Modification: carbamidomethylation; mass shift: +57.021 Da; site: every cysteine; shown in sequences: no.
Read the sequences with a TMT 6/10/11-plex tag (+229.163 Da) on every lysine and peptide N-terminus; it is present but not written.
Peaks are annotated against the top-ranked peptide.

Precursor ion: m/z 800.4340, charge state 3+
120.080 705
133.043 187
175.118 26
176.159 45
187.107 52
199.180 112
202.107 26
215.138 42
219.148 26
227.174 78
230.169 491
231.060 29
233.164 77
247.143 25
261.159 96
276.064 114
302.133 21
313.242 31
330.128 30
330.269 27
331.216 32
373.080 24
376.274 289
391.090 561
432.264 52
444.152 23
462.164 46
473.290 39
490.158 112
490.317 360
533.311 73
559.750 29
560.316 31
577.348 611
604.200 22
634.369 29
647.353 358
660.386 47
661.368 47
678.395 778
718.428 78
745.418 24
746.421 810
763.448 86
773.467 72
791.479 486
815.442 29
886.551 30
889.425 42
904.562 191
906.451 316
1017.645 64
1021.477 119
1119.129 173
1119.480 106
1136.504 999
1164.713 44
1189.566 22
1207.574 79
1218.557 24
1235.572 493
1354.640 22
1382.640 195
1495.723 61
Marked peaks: y1 +K 376.274 | y2 +N 490.317 | y3 +S 577.348 | y4 +T 678.395 | y5 +L 791.479 | y6 +I 904.562 | y7 +L 1017.645 | y8 +F 1164.713 | b1 +T 331.216 | b2 +T 432.264 | b3 +T 533.311 | b4 +N 647.353 | b5 +V 746.421 | b6 +C 906.451 | b7 +D 1021.477 | b8 +D 1136.504 | b9 +V 1235.572 | b10 +F 1382.640 | b11 +L 1495.723 | y2-NH3 473.290 | y3-NH3 560.316 | y4-H2O 660.386 | y4-NH3 661.368 | y5-H2O 773.467 | y6-H2O 886.551 | b6-NH3 889.425 | b8-NH3 1119.480 | a5 718.428 | a9 1207.574 | a10 1354.640 | LI-CO internal 199.180 | LT internal 215.138 | VF-CO internal 219.148 | LI internal 227.174 | DD internal 231.060 | FL-CO internal 233.164 | VF internal 247.143 | FL internal 261.159 | CD internal 276.064 | DDV internal 330.128 | CDD internal 391.090 | VCDD internal 490.158 | imm F 120.080 | imm C(cam) 133.043 | intact tag 230.169
Candidate: TTTNVCDDVFLILTSNK, 99%
Mods: only the fixed ones; Molecular formula: C99[13C]8H177N23[15N]2O34S; Calculated monoisotopic mass: 2398.2820 Da; Mass error: -0.7 ppm; Bond coverage: 16 of 16; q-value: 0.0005; Order not fixed by the main ion series: none

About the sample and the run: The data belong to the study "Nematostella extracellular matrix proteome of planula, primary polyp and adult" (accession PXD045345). Material from Nematostella vectensis was analysed. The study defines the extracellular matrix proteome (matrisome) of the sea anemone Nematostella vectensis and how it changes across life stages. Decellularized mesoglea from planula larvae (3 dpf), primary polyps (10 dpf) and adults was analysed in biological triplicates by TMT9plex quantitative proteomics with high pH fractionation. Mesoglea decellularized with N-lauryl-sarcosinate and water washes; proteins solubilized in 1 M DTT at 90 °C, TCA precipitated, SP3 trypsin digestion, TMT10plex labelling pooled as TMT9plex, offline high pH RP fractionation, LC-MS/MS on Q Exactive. Proteins were proteolysed with trypsin. The experiment used Q Exactive as its mass spectrometer.